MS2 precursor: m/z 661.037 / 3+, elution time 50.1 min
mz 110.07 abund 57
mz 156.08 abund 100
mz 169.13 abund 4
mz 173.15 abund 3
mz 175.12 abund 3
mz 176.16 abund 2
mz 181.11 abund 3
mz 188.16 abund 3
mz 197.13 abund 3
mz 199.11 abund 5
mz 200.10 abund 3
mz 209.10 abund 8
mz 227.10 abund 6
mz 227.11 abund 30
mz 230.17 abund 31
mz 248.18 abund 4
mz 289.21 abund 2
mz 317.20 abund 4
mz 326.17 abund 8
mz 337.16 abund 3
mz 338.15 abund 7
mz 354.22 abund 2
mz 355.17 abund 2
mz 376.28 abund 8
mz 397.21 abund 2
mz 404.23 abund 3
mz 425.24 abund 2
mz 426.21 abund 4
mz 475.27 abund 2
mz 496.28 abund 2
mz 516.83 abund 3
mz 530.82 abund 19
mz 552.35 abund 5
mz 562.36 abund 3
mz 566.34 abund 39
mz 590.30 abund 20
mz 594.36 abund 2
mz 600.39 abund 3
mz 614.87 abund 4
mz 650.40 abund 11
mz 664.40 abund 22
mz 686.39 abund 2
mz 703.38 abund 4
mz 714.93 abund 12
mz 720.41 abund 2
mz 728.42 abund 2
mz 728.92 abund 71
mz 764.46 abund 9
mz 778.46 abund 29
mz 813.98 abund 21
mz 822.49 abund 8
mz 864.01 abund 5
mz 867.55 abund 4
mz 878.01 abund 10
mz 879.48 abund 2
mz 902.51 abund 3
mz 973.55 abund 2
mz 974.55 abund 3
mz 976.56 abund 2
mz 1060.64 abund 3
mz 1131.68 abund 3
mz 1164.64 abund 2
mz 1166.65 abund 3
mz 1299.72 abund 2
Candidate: (tmt)-SSADLK(tmt)APVEVAQAH
Match probability: 0.99
Modifications: a TMT 6/10/11-plex tag on the N-terminus and a TMT 6/10/11-plex tag on K6
Theoretical neutral mass: 1980.1046 Da
Matched intensity: 80%
Bonds covered: 14 of 14
Order not shown by the fragments: none
Identified fragments: 110.07 [imm. H] | 156.08 [y1] | 169.13 [PV-CO internal] | 197.13 [PV internal] | 200.10 [AQ internal] | 209.10 [y2-H2O] | 227.11 [y2] | 230.17 [whole tag] | 289.21 [a1] | 317.20 [b1] | 326.17 [PVE internal] | 337.16 [y3-H2O] | 338.15 [y3-NH3] | 355.17 [y3] | 397.21 [APVE internal] | 404.23 [b2] | 425.24 [PVEV internal] | 426.21 [y4] | 475.27 [b3] | 496.28 [PVEVA internal] | 530.82 [b6^2] | 566.34 [b7^2] | 590.30 [b4] | 614.87 [b8^2] | 664.40 [b9^2] | 703.38 [b5] | 720.41 [b10-NH3^2] | 728.92 [b10^2] | 778.46 [b11^2] | 813.98 [b12^2] | 878.01 [b13^2] | 1060.64 [b6] | 1131.68 [b7]

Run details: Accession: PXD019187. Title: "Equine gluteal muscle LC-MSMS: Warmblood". The sample was sourced from Equus caballus. Experimental condition: strain: Warmblood; material: gluteus medius muscle; mixed groups: myofibrillar myopathy and control horses in one TMT10 set; extract: RIPA buffer protein extract, tryptic peptides. Digestion: trypsin. Measurements were performed with Q Exactive HF as the instrument.